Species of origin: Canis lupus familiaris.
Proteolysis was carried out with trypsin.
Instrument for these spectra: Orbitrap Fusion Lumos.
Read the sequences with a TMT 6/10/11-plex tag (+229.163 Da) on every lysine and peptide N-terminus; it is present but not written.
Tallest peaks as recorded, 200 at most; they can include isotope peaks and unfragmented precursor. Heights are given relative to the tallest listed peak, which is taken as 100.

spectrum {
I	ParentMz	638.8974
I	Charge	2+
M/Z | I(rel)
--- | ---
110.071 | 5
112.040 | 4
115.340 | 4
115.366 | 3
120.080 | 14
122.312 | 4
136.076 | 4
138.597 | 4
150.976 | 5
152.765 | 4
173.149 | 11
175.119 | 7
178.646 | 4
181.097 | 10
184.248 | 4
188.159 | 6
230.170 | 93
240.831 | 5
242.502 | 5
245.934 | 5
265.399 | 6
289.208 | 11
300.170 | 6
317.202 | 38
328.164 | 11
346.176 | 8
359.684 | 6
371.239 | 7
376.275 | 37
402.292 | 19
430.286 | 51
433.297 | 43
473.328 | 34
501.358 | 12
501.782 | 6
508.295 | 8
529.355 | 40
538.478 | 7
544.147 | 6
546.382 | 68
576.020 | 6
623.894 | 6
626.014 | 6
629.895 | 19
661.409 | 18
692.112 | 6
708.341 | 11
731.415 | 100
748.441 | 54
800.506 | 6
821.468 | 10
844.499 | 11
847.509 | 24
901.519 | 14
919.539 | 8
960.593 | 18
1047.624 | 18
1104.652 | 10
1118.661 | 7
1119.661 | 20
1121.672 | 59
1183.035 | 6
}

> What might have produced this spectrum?
1. SLVSDIGK (confidence 0.99)

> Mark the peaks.
y1 = 376.275 | y2 = 433.297 | y3 = 546.382 | y4 = 661.409 | y5 = 748.441 | y6 = 847.509 | y7 = 960.593 | b1 = 317.202 | b2 = 430.286 | b3 = 529.355 | b5 = 731.415 | b6 = 844.499 | b7 = 901.519 | a1 = 289.208 | a2 = 402.292 | a3 = 501.358 | parent-H2O²⁺ = 629.895 | cleaved tag = 230.170

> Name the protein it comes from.
Pseudouridylate synthase TRUB1 (TRUB1, A0A8C0TM03), residues 257 to 264; the same sequence is also encoded elsewhere (other genes: 1).

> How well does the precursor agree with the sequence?
From the calculated m/z, 638.8975, an error of -0.1 ppm follows.

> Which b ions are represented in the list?
b1, b2, b3, b5, b6 and b7.

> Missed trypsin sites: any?
None were missed.